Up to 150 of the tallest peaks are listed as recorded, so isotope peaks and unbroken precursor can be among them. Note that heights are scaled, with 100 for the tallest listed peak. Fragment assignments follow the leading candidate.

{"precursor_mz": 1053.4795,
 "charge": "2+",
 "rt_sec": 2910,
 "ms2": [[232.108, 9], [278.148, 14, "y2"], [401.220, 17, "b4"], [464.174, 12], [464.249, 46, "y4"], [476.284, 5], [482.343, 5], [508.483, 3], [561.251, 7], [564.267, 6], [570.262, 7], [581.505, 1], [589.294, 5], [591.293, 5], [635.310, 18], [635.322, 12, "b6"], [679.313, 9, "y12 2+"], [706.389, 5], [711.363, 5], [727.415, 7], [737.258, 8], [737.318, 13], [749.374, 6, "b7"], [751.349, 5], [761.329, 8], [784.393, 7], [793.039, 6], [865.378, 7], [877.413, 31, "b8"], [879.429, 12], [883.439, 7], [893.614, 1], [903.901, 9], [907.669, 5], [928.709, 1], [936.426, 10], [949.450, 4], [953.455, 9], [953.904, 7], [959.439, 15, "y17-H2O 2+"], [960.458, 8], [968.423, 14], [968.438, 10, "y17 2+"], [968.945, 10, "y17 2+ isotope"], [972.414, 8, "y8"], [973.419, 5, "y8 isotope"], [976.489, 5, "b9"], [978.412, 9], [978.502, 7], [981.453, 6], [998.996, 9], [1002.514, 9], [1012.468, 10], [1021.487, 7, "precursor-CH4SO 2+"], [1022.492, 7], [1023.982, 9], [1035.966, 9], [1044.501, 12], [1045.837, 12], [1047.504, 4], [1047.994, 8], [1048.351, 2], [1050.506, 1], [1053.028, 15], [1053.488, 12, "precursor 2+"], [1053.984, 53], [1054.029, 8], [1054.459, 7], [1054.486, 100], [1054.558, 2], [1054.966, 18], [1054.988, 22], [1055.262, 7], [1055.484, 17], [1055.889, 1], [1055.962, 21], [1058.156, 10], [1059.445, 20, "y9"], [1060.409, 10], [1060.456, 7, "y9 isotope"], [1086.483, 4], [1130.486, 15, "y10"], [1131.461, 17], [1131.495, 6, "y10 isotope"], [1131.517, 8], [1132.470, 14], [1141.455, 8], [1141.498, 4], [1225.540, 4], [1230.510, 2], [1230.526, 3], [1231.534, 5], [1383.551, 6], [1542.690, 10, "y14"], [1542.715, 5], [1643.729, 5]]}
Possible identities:
- GLMVYANQVASDM[+15.9949]M[+15.9949]VSVMK | almost certain
Chemical formula: C88H148N22O29S4
Calculated monoisotopic mass: 2104.9665 Da
Error: -10.5 ppm
Cleavages seen: 11 of 18
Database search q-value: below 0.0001

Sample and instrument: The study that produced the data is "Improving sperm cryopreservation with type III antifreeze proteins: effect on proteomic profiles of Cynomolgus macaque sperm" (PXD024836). Recorded for this sample: organism: Macaca fascicularis; material: sperm. Proteolysis: trypsin. Analysis was carried out on timsTOF Pro.